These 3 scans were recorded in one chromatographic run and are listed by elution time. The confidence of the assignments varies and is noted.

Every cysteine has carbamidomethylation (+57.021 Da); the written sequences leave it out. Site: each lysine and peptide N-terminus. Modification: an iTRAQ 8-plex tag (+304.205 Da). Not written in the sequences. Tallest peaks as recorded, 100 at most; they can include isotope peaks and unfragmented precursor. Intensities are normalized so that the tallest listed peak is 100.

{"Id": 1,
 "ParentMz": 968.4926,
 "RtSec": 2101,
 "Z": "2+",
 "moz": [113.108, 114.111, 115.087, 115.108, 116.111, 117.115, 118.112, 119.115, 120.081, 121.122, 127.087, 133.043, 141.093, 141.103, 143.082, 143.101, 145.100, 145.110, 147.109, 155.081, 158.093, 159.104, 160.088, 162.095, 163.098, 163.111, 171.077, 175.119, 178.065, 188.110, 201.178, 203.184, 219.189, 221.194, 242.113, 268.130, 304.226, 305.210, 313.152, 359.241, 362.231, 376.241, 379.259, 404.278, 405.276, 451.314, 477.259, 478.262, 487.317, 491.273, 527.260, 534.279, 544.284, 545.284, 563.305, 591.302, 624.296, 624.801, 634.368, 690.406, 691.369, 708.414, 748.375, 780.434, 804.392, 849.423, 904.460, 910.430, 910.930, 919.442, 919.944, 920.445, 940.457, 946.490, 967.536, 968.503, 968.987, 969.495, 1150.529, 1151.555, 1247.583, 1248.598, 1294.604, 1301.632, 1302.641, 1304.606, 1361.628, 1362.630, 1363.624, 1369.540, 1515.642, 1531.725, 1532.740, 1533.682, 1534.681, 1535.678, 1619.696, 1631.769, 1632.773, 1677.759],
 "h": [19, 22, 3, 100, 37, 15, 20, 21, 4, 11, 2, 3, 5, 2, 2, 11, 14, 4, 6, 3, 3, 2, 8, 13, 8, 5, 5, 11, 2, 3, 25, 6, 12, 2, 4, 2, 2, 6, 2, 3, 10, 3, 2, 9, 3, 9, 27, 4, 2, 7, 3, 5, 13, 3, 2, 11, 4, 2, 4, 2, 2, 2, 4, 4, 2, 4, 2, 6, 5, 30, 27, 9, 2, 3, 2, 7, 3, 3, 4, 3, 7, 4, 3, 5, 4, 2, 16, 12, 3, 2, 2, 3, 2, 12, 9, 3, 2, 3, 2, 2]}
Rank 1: VTEPISAESGEQVER isolated at M+1
Est. probability: 0.35
Measured neutral mass: 1934.971 Da (M+1 peak)
Peak assignments: tag reporter (113.108), tag reporter (114.111), tag reporter (115.108), tag reporter (116.111), tag reporter (117.115), tag reporter (118.112), tag reporter (119.115), tag reporter (121.122), y1-NH3 (158.093), y1 (175.119), b1 (404.278), b2-H2O (487.317), b3 (634.368), y7 (804.392), y12 (1301.632), y12 iso1 (1302.641), y14 (1531.725), y14 iso1 (1532.740)

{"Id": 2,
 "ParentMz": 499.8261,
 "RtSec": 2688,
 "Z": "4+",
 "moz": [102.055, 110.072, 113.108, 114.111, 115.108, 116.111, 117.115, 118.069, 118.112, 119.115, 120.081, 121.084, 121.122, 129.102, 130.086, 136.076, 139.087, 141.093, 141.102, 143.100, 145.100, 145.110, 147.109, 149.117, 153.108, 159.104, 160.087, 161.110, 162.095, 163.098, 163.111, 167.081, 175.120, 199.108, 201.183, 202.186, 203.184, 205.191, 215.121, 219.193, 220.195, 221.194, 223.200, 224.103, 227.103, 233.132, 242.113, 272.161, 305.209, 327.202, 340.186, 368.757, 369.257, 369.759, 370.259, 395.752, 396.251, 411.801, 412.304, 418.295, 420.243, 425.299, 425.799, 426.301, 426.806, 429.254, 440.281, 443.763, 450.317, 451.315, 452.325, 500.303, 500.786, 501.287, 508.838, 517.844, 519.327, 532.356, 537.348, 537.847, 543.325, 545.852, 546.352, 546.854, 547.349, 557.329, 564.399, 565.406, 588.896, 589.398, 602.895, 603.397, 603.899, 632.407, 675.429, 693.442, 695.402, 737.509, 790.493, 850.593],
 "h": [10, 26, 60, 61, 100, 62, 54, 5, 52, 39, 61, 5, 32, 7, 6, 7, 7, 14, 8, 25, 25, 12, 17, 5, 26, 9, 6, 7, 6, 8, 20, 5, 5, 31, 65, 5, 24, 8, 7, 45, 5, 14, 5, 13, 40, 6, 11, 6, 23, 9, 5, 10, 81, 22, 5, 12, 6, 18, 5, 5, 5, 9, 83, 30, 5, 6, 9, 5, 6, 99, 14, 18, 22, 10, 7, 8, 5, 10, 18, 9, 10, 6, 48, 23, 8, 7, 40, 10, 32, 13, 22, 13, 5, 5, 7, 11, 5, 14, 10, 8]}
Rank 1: KIPSGLPELK isolated at M+2
Est. probability: 0.99
Formula: C71[13C]21H160N21[15N]3O23
Measured neutral mass: 1995.275 Da (M+2 peak)
Peak assignments: immonium E (102.055), tag reporter (113.108), tag reporter (114.111), tag reporter (115.108), tag reporter (116.111), tag reporter (117.115), tag reporter (118.112), tag reporter (119.115), tag reporter (121.122), internal PSG-H2O (224.103), internal PSG (242.113), tag ion (305.209), internal LPE (340.186), b1^2+ (369.257), b1^2+ iso1 (369.759), b1^2+ iso2 (370.259), y4^2+ (395.752), y4^2+ iso1 (396.251), b2^2+ (425.799), b2^2+ iso1 (426.301), b2^2+ iso2 (426.806), y1 (451.315), b4-H2O^2+ (508.838), b4^2+ (517.844), b5-H2O^2+ (537.348), b5-H2O^2+ iso1 (537.847), b5^2+ (546.352), b5^2+ iso1 (546.854), y2 (564.399), y2 iso1 (565.406), b6^2+ (602.895), b6^2+ iso1 (603.397), b6^2+ iso2 (603.899), y3-H2O (675.429), y3 (693.442), b1 (737.509), y4 (790.493), b2 (850.593)

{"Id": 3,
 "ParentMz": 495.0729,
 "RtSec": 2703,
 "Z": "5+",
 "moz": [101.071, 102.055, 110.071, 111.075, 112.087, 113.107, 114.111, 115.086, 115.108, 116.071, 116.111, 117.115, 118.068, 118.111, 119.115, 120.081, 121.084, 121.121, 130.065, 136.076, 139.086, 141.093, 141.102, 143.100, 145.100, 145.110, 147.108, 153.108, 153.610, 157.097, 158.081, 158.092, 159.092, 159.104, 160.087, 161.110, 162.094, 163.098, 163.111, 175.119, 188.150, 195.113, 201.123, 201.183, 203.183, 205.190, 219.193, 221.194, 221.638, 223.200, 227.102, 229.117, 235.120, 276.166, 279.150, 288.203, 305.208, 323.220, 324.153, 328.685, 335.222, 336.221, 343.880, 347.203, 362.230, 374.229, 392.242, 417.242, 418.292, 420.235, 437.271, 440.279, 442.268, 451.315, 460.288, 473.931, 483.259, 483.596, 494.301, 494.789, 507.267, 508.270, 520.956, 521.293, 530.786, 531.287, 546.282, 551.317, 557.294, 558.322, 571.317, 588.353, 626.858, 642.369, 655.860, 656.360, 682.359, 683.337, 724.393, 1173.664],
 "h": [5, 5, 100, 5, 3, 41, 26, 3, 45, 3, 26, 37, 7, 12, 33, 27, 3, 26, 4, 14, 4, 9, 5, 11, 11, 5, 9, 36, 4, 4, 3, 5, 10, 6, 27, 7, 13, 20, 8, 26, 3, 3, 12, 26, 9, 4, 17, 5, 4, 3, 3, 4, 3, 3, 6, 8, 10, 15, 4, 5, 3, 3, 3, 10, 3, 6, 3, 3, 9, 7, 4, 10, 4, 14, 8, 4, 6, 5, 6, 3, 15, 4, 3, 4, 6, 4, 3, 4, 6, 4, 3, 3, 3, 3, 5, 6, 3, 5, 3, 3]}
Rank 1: DHVYLQLHHLPPEQLATR
Est. probability: 0.99
Formula: C105[13C]7H175N32[15N]O30
Measured neutral mass: 2470.328 Da
Peak assignments: immonium Q (101.071), immonium E (102.055), immonium H (110.071), immonium H iso1 (111.075), immonium R-NH3 (112.087), tag reporter (113.107), tag reporter (114.111), tag reporter (115.108), tag reporter (116.111), tag reporter (117.115), tag reporter (118.111), tag reporter (119.115), tag reporter (121.121), immonium Y (136.076), y1-NH3 (158.092), y1 (175.119), y4-H2O^2+ (221.638), y2 (276.166), b2^2+ (279.150), internal PPE (324.153), b3^2+ (328.685), y3 (347.203), a1 (392.242), b1 (420.235), y4-H2O (442.268), y4 (460.288), b9^3+ (483.259), b9^3+ iso1 (483.596), b10^3+ (520.956), b10^3+ iso1 (521.293), b6^2+ (530.786), b6^2+ iso1 (531.287), b2 (557.294), y5-NH3 (571.317), y5 (588.353), b8^2+ (655.860), b3 (656.360), b9^2+ (724.393), b7 (1173.664)

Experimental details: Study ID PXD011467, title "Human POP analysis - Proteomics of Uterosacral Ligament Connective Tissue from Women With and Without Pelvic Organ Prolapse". The sample was obtained from Homo sapiens. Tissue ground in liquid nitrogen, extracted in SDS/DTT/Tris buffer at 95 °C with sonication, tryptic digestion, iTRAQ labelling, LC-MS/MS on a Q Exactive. Sample conditions: material: uterosacral ligament connective tissue. Proteolytic enzyme: trypsin. The data come from Q Exactive.